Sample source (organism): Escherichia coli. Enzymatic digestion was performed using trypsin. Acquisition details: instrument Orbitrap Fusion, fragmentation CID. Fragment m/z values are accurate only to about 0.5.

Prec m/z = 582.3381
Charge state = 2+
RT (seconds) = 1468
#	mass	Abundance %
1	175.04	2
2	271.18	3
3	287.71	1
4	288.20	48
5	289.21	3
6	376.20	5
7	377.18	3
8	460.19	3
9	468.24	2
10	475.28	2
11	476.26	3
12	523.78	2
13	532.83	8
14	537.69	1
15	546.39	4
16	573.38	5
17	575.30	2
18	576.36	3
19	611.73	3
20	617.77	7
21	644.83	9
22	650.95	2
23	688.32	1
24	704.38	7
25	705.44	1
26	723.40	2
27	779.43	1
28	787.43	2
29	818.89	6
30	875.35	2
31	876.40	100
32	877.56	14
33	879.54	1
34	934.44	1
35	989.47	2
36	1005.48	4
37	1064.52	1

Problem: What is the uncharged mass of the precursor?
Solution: From (m/z − 1.00728) × 2 we get 1162.662 Da.

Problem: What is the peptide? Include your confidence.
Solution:
1) (+229.16)-FVVEGDLR 0.99

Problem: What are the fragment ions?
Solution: {"876.40": "b6", "288.20": "y2", "877.56": "b6 isotope", "704.38": "b4", "573.38": "precursor-18(2+)", "460.19": "y4", "476.26": "b2", "377.18": "b1", "271.18": "y2-17", "787.43": "y7", "989.47": "b7", "175.04": "y1", "575.30": "b3", "705.44": "b4 isotope"}